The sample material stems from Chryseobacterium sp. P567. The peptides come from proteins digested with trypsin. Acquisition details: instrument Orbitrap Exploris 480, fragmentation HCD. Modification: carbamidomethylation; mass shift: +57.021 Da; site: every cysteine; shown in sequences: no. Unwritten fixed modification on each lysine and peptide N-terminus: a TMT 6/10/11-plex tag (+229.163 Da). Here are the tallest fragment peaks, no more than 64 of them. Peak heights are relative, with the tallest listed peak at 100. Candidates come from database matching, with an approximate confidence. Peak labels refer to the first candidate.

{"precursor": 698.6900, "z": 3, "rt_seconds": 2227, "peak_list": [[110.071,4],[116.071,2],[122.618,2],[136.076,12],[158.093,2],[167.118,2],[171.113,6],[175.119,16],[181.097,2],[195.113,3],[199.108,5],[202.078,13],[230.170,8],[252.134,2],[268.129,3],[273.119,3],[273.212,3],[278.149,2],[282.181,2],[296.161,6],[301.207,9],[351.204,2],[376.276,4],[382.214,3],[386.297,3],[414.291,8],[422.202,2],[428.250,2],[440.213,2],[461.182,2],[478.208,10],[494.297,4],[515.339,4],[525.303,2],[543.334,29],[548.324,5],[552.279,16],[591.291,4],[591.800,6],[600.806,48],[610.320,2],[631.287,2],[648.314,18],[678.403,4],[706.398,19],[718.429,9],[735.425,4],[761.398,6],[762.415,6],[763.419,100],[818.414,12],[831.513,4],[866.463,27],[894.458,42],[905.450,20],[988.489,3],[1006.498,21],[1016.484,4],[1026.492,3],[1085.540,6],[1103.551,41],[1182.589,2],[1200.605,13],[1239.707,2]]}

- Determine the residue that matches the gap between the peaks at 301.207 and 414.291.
  Gap: 113.084 | Match: leucine or isoleucine (L/I) | Residue mass: 113.084

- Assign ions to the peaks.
  175.119  y1
478.208  y4
591.291  y5
648.314  y6
761.398  y7
818.414  y8
905.450  y9
1006.498  y10
1103.551  y11
552.279  y11^2
1200.605  y12
600.806  y12^2
301.207  b1
414.291  b2
543.334  b3
706.398  b4
763.419  b5
894.458  b6
158.093  y1-NH3
273.119  y2-NH3
461.182  y4-NH3
631.287  y6-NH3
988.489  y10-H2O
1085.540  y11-H2O
1182.589  y12-H2O
591.800  y12-H2O^2
273.212  a1
386.297  a2
515.339  a3
678.403  a4
735.425  a5
866.463  a6
167.118  PP-CO internal
171.113  GL internal
181.097  PT-H2O internal
195.113  PP internal
199.108  PT internal
278.149  PPT-H2O internal
296.161  PPT internal
440.213  PPTSG internal
136.076  Y immonium
230.170  cleaved tag

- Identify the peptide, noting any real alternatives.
  ALEYGMPPTSGLGIGMDR (99%)

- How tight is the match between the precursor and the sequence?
  Calculation gives m/z 698.6902, hence an error of -0.3 ppm.

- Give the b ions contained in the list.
  b1, b2, b3, b4, b5 and b6.

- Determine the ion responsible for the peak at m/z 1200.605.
  That's y12 at m/z 1200.605, in other words the last 12 residues (PPTSGLGIGMDR), charge 1+.

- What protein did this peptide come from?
  Lysine--tRNA ligase (lysS, A0AAD0YZA9, Chryseobacterium indologenes), residues 456 to 473; the same sequence is also encoded elsewhere (other genes: 1).